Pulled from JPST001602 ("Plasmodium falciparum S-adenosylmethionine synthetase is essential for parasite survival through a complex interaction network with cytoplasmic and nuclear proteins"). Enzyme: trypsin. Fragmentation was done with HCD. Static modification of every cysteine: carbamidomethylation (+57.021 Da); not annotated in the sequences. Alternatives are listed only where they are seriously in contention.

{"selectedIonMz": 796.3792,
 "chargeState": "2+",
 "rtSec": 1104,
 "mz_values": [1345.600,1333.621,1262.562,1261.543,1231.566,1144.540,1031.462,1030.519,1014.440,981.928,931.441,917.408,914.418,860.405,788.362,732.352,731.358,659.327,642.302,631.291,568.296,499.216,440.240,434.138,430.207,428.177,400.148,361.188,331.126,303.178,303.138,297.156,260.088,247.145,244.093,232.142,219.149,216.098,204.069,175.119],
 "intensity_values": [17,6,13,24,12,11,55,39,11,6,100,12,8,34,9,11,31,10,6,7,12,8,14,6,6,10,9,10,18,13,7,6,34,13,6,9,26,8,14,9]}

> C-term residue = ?
R, arginine.

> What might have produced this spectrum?
#1 FVNSINEEQNQNR - 99%

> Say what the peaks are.
y1 at 175.119; a2 at 219.149; b2 at 247.145; b3 at 361.188; b4-18 at 430.207; y5-17 at 642.302; y5 at 659.327; y6 at 788.362; y7 at 917.408; y8-17 at 1014.440; y8 at 1031.462; y9 at 1144.540; y10 at 1231.566; y11 at 1345.600

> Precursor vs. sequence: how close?
That is an error of +3.3 ppm, since the calculated m/z is 796.3766.

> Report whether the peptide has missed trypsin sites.
Missed cleavages: none.

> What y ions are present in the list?
y1, y5, y6, y7, y8, y9, y10 and y11.

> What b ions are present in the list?
b2 and b3.